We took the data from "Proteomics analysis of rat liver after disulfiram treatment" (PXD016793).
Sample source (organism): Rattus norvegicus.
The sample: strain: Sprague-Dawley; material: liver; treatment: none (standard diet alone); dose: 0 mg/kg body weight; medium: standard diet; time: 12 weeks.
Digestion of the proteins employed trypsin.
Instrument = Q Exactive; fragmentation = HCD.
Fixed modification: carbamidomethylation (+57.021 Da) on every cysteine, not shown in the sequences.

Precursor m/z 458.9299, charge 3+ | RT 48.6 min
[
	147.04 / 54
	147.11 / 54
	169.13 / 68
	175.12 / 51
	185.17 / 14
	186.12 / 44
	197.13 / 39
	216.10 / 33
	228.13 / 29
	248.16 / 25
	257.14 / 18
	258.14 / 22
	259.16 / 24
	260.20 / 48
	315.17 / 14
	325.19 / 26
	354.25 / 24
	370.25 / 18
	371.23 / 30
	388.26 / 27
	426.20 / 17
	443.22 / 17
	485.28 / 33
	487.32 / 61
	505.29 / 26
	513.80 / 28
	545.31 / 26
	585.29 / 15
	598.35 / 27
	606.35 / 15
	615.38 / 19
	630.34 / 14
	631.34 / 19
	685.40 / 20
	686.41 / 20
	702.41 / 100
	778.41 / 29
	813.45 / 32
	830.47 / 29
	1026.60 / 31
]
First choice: YGKPVQSQVQLK
Probability: 99%
Close rivals: none
Modifications: none
Molecular formula: C62H103N17O18
Calculated monoisotopic mass: 1373.7667 Da
Backbone bonds with an ion: 9 of 11
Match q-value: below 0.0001
From protein: Ornithine transcarbamylase, mitochondrial (Otc, P00481)
Location: 27-38
Peak assignments:
147.11 y1
260.20 y2
388.26 y3
487.32 y4
615.38 y5
702.41 y6
830.47 y7
1026.60 y9
513.80 y9 2+
606.35 y11 2+
545.31 b5
370.25 y3-H2O
371.23 y3-NH3
598.35 y5-NH3
813.45 y7-NH3
505.29 y9-NH3 2+
169.13 int PV-CO
186.12 int GK
197.13 int PV
216.10 int QS
228.13 int VQ
315.17 int VQS
325.19 int PVQ
443.22 int VQSQ